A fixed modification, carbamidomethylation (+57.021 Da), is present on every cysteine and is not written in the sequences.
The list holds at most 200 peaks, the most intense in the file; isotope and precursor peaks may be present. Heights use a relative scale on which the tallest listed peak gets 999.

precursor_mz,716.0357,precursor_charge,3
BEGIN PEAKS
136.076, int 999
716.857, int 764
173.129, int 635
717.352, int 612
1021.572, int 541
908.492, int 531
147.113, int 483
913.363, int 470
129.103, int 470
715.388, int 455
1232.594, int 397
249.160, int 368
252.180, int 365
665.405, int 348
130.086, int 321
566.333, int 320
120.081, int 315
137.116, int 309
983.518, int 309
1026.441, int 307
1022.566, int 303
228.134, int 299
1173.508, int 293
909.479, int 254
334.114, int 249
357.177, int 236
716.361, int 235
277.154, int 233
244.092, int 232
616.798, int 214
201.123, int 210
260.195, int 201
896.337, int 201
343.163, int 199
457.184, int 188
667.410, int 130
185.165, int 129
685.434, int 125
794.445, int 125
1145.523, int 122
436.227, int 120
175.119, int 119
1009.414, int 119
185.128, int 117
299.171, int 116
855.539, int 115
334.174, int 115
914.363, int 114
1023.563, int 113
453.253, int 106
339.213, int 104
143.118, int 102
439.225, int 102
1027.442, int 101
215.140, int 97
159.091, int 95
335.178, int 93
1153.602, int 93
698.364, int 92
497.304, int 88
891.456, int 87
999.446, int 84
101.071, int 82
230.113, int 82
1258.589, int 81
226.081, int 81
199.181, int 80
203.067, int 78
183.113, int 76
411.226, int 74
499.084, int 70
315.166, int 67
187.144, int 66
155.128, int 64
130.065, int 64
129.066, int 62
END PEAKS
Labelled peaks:
137.116  y1-H2O
155.128  y1
203.067  b2
252.180  y2
315.166  int(INS)
339.213  y3
343.163  int(NEV)
357.177  int(ENL)
436.227  y4-NH3
453.253  y4
457.184  b8^2+
566.333  y5
665.405  y6
794.445  y7
891.456  y8-NH3
896.337  b8-NH3
908.492  y8
913.363  b8
914.363  b8 M+1
1009.414  b9-NH3
1021.572  y9
1022.566  y9 M+1
1023.563  y9 M+2
1026.441  b9
1027.442  b9 M+1
Peptide call: SDSK(+8.01)EDENLVINEVINSPK(+8.01)
How sure: very strong
Modified residues: a heavy SILAC label on K4 and a heavy SILAC label on K19
Calculated monoisotopic mass: 2145.0772 Da
Precursor mass error: +3.8 ppm
Intensity explained: 33%
Cleavages seen: 12 of 18
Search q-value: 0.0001
Source protein: N-acetyltransferase ESCO1 (ESCO1, Q5FWF5)
Location: 184-202
Precursor neutral mass: 2145.085 Da

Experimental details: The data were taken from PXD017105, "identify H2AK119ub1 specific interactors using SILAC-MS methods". The sample under study is from Homo sapiens. Conditions of this sample: strain: HEK293T; material: nuclear extract pull-down; extract: mononucleosome pull-down, in-gel digest; bait: H2AK119ub1 mononucleosome and unmodified H2A mononucleosome mixed. The proteins underwent trypsin digestion. Recorded with HCD fragmentation (instrument: Q Exactive).